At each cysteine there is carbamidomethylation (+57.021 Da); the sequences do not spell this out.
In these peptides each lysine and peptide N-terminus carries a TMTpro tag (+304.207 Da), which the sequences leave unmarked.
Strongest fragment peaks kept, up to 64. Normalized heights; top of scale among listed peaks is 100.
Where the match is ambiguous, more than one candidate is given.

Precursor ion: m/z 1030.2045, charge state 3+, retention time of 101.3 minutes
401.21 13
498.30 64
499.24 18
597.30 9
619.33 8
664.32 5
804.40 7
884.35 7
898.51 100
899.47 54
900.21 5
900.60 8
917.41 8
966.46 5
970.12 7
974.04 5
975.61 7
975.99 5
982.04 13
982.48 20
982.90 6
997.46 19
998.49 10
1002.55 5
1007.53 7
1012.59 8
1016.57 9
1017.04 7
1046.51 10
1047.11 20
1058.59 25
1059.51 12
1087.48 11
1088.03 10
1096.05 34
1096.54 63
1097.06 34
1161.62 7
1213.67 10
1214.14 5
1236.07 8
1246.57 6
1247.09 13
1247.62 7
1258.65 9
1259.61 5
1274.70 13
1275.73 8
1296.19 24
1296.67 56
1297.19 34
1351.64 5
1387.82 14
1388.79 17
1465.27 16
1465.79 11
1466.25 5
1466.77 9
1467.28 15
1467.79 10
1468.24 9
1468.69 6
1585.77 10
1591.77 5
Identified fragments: 401.21 y3, 498.30 y4, 597.30 y5, 898.51 y8, 997.46 y9, 1161.62 b8, 1274.70 b9, 1387.82 b10, 982.48 b16++, 1046.51 b17++, 1096.54 b18++, 1247.09 b21++, 1296.67 b22++, 499.24 y4 isotope, 899.47 y8 isotope, 998.49 y9 isotope, 1275.73 b9 isotope
Peptide: LSEEGIDLLLSDSTNAEVPGFVPPER, probability 0.90
Modifications: only the fixed ones
Theoretical neutral mass: 3087.5937 Da
Explained intensity: 49%
Backbone bonds with an ion: 9 of 25
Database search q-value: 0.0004
Neutral mass: 3087.592 Da

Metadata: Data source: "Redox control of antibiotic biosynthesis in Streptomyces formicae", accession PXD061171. Species sampled: Streptomyces formicae. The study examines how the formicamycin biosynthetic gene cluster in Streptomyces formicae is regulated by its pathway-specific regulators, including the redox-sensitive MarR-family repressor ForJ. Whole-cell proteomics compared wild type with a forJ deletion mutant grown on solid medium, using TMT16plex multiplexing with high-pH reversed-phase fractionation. Experimental condition: material: whole-cell biomass; medium: SFM agar; time: 5 days growth. Protease used: trypsin. MS2 spectra: CID, acquired on Orbitrap Eclipse. Fragments were measured at unit resolution, so match them within 0.5 m/z.